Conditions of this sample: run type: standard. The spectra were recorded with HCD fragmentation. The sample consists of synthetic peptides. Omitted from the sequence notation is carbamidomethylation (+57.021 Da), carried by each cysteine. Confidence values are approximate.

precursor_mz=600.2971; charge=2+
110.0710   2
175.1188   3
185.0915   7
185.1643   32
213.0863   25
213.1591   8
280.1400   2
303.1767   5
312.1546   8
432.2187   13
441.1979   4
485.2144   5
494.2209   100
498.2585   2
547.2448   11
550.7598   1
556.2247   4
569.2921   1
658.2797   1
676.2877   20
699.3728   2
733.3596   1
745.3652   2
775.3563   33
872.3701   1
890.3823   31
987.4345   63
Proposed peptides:
* VIPDVEDEGAR (very high, 99%)
PTMs: none | Mass error: -2.8 ppm | Stretches of unproven order: G9-A10
Annotated peaks: 175.1188 -> y1+, 303.1767 -> y3+, 432.2187 -> y4+, 547.2448 -> y5+, 676.2877 -> y6+, 775.3563 -> y7+, 890.3823 -> y8+, 987.4345 -> y9+, 494.2209 -> y9++, 550.7598 -> y10++, 213.1591 -> b2+, 658.2797 -> y6-H2O+, 872.3701 -> y8-H2O+, 485.2144 -> y9-H2O++, 185.1643 -> a2+, 185.0915 -> int PD-CO, 213.0863 -> int PD, 312.1546 -> int PDV, 441.1979 -> int PDVE, 556.2247 -> int PDVED